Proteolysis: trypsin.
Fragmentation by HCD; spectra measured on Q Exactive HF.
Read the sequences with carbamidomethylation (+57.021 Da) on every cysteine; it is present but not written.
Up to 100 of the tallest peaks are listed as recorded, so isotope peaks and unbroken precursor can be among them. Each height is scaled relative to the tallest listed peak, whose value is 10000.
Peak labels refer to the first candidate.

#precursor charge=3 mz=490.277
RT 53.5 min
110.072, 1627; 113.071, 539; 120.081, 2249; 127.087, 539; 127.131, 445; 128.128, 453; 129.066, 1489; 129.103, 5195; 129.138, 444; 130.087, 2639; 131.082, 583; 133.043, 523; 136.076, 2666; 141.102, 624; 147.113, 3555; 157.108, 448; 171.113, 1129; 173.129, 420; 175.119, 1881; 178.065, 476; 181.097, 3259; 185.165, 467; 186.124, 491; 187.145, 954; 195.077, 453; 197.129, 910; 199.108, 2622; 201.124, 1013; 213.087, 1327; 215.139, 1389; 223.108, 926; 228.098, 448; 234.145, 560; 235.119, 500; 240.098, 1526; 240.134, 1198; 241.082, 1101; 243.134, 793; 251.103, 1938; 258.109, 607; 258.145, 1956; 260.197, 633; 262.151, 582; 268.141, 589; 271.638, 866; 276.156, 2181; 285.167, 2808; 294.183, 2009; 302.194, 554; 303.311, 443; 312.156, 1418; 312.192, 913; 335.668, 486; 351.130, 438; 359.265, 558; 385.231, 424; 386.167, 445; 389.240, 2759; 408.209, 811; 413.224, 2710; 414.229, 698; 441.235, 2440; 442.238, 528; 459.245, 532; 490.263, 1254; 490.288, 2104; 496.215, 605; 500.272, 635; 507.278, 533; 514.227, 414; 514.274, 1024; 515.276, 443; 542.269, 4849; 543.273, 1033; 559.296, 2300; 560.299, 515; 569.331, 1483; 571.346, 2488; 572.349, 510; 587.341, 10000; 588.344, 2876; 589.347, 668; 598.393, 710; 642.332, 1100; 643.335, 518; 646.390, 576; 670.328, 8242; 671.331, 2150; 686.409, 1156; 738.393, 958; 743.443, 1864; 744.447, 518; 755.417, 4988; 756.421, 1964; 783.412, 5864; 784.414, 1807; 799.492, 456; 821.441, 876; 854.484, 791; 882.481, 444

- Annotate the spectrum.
  y5 at 587.341 | b5 at 670.328 | b6 at 783.412 | y1-H2O at 129.103 | a6 at 755.417 | b4 at 542.269 | y1 at 147.113 | int(PT-H2O) at 181.097 | y5 isotope at 588.344 | b2 at 285.167 | y3 at 389.240 | b3 at 413.224 | y1-NH3 at 130.087 | int(PT) at 199.108 | int(PTLE) at 441.235 | y2 at 276.156 | b5 isotope at 671.331 | int(PTL-H2O) at 294.183 | a6 isotope at 756.421 | y2-H2O at 258.145 | b6 isotope at 784.414 | int(QE-H2O) at 240.098 | y5-H2O at 569.331 | int(TL) at 215.139 | y6 at 686.409 | int(PT-CO) at 171.113 | a5 at 642.332 | b4 isotope at 543.273 | a4 at 514.274 | int(TL-CO) at 187.145 | int(PTL) at 312.192 | int(VP) at 197.129 | b4 2+ at 271.638 | int(LE) at 243.134 | a7 at 854.484 | b3 isotope at 414.229 | y5 2nd isotope at 589.347 | int(QE) at 258.109 | b2-NH3 at 268.141 | int(PTLE) isotope at 442.238 | a5 isotope at 643.335 | b5 2+ at 335.668 | y7 at 799.492 | int(QQE) at 386.167 | b7 at 882.481 | a4 isotope at 515.276 | a3 at 385.231 | int(QQEQ) at 514.227

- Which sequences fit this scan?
  RQQEQLVPTLEK (99%)